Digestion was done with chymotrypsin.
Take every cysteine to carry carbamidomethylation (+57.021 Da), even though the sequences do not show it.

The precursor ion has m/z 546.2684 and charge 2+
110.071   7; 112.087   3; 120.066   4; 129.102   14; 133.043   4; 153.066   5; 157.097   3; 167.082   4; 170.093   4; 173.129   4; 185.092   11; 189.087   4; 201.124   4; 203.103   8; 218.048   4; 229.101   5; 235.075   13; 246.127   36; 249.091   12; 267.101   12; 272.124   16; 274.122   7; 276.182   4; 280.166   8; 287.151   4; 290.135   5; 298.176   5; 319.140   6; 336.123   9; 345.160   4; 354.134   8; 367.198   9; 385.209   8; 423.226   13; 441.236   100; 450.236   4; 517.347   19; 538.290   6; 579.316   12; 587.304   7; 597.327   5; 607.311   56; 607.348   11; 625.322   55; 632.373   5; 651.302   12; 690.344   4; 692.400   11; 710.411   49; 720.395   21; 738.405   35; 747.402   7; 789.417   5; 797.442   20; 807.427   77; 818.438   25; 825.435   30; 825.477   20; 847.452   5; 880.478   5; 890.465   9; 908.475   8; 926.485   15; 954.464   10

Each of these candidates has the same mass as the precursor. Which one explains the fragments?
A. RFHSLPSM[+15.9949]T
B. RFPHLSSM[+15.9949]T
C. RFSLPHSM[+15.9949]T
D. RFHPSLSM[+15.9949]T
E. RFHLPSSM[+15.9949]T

Best fit: D

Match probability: 0.99
Matched peaks: 441.236 [b3], 807.427 [b7-H2O], 607.311 [b5-H2O], 625.322 [b5], 710.411 [a6], 738.405 [b6], 825.435 [b7], 720.395 [b6-H2O], 797.442 [a7], 235.075 [int SM[+15.9949]], 423.226 [b3-H2O], 267.101 [y2], 651.302 [y6], 249.091 [y2-H2O], 185.092 [int PS], 954.464 [b8-H2O], 336.123 [y3-H2O], 354.134 [y3], 385.209 [int PSLS], 280.166 [int PSL-H2O], 203.103 [y2-CH4SO], 908.475 [b8-CH4SO], 110.071 [Imm-H], 587.304 [y6-CH4SO], 538.290 [b4], 597.327 [a5], 298.176 [int PSL], 290.135 [y3-CH4SO], 201.124 [int SL], 167.082 [int PS-H2O], 276.182 [a2], 287.151 [b2-NH3], 120.066 [y1], 173.129 [int SL-CO], 157.097 [int PS-CO], 112.087 [Imm-R-NH3]